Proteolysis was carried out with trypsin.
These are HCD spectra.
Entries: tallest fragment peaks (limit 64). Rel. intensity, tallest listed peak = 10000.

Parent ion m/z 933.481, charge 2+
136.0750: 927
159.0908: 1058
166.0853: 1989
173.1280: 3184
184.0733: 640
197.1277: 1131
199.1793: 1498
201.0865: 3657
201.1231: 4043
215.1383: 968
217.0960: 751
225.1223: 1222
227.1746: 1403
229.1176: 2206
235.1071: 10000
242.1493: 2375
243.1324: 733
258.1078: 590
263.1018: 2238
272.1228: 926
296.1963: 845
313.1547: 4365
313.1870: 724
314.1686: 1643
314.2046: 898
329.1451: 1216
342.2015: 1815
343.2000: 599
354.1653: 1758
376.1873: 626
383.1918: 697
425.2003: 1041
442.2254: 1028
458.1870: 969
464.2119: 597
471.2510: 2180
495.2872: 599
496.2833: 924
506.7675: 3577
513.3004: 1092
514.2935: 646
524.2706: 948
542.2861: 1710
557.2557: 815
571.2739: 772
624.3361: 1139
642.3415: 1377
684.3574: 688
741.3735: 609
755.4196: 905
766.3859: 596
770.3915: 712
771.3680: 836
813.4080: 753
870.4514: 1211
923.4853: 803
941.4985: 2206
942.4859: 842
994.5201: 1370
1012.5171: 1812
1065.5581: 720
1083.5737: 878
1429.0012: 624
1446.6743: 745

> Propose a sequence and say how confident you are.
TVIQAEIDAAAELIDFF 99%

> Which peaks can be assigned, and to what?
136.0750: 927 unassigned
159.0908: 1058 unassigned
166.0853: 1989 y_1
173.1280: 3184 a_2
184.0733: 640 unassigned
197.1277: 1131 unassigned
199.1793: 1498 unassigned
201.0865: 3657 unassigned
201.1231: 4043 b_2
215.1383: 968 unassigned
217.0960: 751 unassigned
225.1223: 1222 unassigned
227.1746: 1403 unassigned
229.1176: 2206 unassigned
235.1071: 10000 unassigned
242.1493: 2375 unassigned
243.1324: 733 unassigned
258.1078: 590 int DAA
263.1018: 2238 unassigned
272.1228: 926 int AAE
296.1963: 845 b_3-H2O
313.1547: 4365 y_2
313.1870: 724 int IQA
314.1686: 1643 int AEI
314.2046: 898 b_3
329.1451: 1216 int QAE
342.2015: 1815 int LID
343.2000: 599 unassigned
354.1653: 1758 unassigned
376.1873: 626 int IDF
383.1918: 697 unassigned
425.2003: 1041 unassigned
442.2254: 1028 int IQAE
458.1870: 969 unassigned
464.2119: 597 unassigned
471.2510: 2180 unassigned
495.2872: 599 b_5-H2O
496.2833: 924 b_5-NH3
506.7675: 3577 unassigned
513.3004: 1092 b_5
514.2935: 646 unassigned
524.2706: 948 unassigned
542.2861: 1710 unassigned
557.2557: 815 unassigned
571.2739: 772 unassigned
624.3361: 1139 b_6-H2O
642.3415: 1377 b_6
684.3574: 688 unassigned
741.3735: 609 unassigned
755.4196: 905 b_7
766.3859: 596 unassigned
770.3915: 712 unassigned
771.3680: 836 unassigned
813.4080: 753 unassigned
870.4514: 1211 b_8
923.4853: 803 b_9-H2O
941.4985: 2206 b_9
942.4859: 842 unassigned
994.5201: 1370 b_10-H2O
1012.5171: 1812 b_10
1065.5581: 720 b_11-H2O
1083.5737: 878 b_11
1429.0012: 624 unassigned
1446.6743: 745 unassigned